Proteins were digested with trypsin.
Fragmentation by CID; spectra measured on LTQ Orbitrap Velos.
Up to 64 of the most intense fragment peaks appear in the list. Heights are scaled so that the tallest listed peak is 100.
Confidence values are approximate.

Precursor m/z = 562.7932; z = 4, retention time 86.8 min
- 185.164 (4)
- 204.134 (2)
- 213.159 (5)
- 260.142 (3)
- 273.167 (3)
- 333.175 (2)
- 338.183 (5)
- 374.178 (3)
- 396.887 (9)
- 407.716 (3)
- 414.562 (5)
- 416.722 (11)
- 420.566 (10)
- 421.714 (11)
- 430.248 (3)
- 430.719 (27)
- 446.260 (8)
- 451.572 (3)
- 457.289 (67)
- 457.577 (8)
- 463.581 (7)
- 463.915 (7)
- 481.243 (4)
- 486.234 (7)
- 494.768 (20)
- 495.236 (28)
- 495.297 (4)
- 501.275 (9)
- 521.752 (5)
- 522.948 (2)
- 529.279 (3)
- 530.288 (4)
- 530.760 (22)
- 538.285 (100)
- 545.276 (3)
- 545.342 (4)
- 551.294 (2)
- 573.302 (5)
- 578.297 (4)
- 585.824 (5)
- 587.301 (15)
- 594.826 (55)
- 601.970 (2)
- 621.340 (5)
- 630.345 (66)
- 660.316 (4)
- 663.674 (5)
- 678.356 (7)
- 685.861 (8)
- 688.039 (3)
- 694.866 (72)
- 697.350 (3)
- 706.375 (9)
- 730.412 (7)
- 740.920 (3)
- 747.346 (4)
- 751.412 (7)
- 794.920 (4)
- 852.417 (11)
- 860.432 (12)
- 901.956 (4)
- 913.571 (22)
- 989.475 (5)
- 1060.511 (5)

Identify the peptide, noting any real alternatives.
MKVWDSLEALSEKGEVLEGK 0.99

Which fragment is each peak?
y10 2+ = 538.285, y13 2+ = 694.866, y12 2+ = 630.345, y11 2+ = 594.826, b8 2+ = 495.236, b7 2+ = 430.719, b9 2+ = 530.760, y9 2+ = 494.768, b10 2+ = 587.301, b7 = 860.432, b7-H2O 2+ = 421.714, b15 2+ = 852.417, y12 3+ = 420.566, y14 3+ = 501.275, y11 3+ = 396.887, y19 3+ = 706.375, y13-H2O 2+ = 685.861, y4 = 446.260, y14 2+ = 751.412, y13 3+ isotope = 463.915, y13 3+ = 463.581, b8-H2O 2+ = 486.234, y18 3+ = 663.674, b9 = 1060.511, b8 = 989.475, internal VL = 213.159, b9-H2O 2+ = 521.752, y11-H2O 2+ = 585.824, y12-H2O 2+ = 621.340, b6 = 747.346, b16 2+ = 901.956, y15 3+ = 530.288, b10-H2O 2+ = 578.297, y15 2+ = 794.920, b5 = 660.316, internal VL-CO = 185.164, y8 2+ = 430.248, y5 2+ = 273.167, b2 = 260.142, y10-H2O 2+ = 529.279, b6 2+ = 374.178, y2 = 204.134, y3 = 333.175

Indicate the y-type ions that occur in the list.
y2, y3, y4, y5, y8, y9, y10, y11, y12, y13, y14, y15, y18 and y19.

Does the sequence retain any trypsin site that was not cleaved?
2 found, after K2 and K13.

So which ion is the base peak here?
The peak at m/z 538.285 comes from y10 2+, that is, the last 10 residues (SEKGEVLEGK), charge 2+.